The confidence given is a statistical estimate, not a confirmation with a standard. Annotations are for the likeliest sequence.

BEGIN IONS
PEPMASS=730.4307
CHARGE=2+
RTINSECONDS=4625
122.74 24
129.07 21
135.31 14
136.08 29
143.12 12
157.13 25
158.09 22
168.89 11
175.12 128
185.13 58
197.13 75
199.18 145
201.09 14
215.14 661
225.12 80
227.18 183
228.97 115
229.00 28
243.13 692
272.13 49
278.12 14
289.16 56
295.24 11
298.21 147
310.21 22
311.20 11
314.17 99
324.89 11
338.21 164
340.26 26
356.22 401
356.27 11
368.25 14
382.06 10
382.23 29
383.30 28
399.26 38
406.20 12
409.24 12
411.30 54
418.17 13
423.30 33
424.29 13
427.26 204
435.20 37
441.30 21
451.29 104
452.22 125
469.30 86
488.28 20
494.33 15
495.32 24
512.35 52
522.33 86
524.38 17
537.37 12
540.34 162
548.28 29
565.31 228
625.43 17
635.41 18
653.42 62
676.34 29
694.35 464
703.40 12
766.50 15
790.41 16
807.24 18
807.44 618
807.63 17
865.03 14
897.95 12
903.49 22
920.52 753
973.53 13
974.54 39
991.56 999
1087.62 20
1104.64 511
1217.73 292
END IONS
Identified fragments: 175.12 [y1] | 289.16 [y2] | 452.22 [y3] | 565.31 [y4] | 694.35 [y5] | 807.44 [y6] | 920.52 [y7] | 991.56 [y8] | 1104.64 [y9] | 1217.73 [y10] | 243.13 [b2] | 356.22 [b3] | 469.30 [b4] | 540.34 [b5] | 653.42 [b6] | 158.09 [y1-NH3] | 272.13 [y2-NH3] | 435.20 [y3-NH3] | 548.28 [y4-NH3] | 676.34 [y5-H2O] | 790.41 [y6-NH3] | 903.49 [y7-NH3] | 974.54 [y8-NH3] | 1087.62 [y9-NH3] | 225.12 [b2-H2O] | 338.21 [b3-H2O] | 451.29 [b4-H2O] | 522.33 [b5-H2O] | 635.41 [b6-H2O] | 215.14 [a2] | 441.30 [a4] | 512.35 [a5] | 625.43 [a6] | 157.13 [LA-CO internal] | 185.13 [LA internal] | 199.18 [IL-CO internal] | 227.18 [IL internal] | 278.12 [YN internal] | 298.21 [LLA internal] | 340.26 [ILL internal] | 406.20 [ELY internal] | 411.30 [ILLA internal] | 427.26 [ALIE internal] | 136.08 [Y immonium]
Possible identities: {"EILLALIELYNR": "99%"}
PTMs: none
Matched intensity: 90%
Backbone bonds with an ion: 10 of 11
Measured neutral mass: 1458.847 Da
Stretches of unproven order: E1-I2

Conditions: Proteolytic enzyme: trypsin. Acquisition: HCD on Orbitrap Exploris 480.